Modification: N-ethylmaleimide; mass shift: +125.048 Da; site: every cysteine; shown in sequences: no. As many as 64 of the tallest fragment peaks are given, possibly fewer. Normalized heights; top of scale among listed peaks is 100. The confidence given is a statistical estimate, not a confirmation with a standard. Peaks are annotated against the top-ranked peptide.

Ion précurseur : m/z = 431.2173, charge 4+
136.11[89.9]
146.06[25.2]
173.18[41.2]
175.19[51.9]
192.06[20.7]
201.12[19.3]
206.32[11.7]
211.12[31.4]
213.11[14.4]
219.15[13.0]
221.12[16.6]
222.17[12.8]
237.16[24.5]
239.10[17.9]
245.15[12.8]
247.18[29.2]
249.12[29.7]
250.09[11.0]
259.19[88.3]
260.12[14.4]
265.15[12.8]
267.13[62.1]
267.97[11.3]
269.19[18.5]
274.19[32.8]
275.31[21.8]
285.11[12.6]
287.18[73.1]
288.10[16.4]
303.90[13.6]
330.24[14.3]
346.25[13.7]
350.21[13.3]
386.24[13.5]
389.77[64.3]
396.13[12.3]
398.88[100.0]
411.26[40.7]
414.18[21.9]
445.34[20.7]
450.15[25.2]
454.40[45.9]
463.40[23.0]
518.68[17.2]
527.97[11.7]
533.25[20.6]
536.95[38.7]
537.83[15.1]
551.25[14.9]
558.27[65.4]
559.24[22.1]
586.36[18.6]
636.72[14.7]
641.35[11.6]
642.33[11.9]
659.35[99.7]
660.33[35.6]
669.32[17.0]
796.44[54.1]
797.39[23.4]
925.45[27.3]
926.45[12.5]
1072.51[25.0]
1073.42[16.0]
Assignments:
- y1, 175.19
- y2, 274.19
- y3, 411.26
- y3^2, 206.32
- y4, 558.27
- y5, 659.35
- y5^2, 330.24
- y6, 796.44
- y6^2, 398.88
- y7, 925.45
- y7^2, 463.40
- y8, 1072.51
- y8^2, 536.95
- y9^2, 586.36
- y10^2, 636.72
- b2, 287.18
- b3, 450.15
- b4, 551.25
- y5-18, 641.35
- y5-17, 642.33
- b2-18, 269.19
- b4-18, 533.25
- a2, 259.19
- immonium Y, 136.11
- y4 M+1, 559.24
- y5 M+1, 660.33
- y8 M+1, 1073.42
Candidate: [Acetyl]-IMYTVFEHTFHVR
Estimated confidence: 85%
Other candidates: something unlisted [15%]
Calculated mass: 1720.8395 Da
Mass error: +0.3 ppm
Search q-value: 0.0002
Neutral mass: 1720.840 Da

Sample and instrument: Organisms in this study: Homo sapiens and Mus musculus. Digest: trypsin. The instrument in this experiment was Orbitrap Fusion Lumos; ions were fragmented by HCD. Fragment masses are of low resolution, good to about 0.5 m/z.